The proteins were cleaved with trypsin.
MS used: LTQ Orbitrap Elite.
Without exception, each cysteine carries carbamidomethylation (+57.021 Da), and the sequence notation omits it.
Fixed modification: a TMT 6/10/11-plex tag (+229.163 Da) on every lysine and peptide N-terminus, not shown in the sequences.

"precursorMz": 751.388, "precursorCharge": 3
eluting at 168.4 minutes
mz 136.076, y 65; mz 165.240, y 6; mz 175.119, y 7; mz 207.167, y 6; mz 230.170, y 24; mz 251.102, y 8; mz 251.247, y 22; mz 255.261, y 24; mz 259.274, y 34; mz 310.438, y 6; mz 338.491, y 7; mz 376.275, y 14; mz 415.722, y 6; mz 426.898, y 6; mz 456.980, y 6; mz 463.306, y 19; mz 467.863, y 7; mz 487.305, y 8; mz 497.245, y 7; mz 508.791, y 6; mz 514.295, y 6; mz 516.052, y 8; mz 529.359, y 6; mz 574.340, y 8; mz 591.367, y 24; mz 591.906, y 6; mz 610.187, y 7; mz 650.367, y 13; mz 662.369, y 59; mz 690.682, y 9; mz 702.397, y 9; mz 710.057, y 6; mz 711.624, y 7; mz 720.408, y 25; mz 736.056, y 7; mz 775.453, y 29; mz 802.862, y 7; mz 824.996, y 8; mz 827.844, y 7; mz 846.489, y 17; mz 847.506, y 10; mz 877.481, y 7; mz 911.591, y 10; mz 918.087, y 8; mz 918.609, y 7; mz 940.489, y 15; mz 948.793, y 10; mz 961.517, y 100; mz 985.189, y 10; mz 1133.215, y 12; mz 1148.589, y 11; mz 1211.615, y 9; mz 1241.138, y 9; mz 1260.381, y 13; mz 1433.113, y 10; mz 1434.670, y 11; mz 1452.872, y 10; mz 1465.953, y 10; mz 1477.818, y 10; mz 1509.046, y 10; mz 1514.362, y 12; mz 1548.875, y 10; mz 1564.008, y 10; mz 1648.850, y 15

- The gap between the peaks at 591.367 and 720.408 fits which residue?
  The interval measures 129.041 and matches glutamate (E), residue mass 129.043.

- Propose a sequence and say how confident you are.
  FIGDLADYSTGYEQSK 0.99

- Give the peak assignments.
  136.08 → immonium Y
230.17 → intact tag
251.10 → YS internal
376.28 → y1
463.31 → y2
574.34 → y3-NH3
591.37 → y3
662.37 → b4
702.40 → y4-H2O
720.41 → y4
775.45 → b5
846.49 → b6
940.49 → y6
961.52 → b7
1211.62 → b9

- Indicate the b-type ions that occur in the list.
  b4, b5, b6, b7 and b9.

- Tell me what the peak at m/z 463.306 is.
  m/z 463.306 is labelled y2, which refers to the last 2 residues (SK), charge 1+.

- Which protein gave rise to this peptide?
  Reverse transcriptase domain-containing protein (MGAL_10B089913, A0A8B6BZ12), residues 530 to 545.

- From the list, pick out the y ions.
  y1, y2, y3, y4 and y6.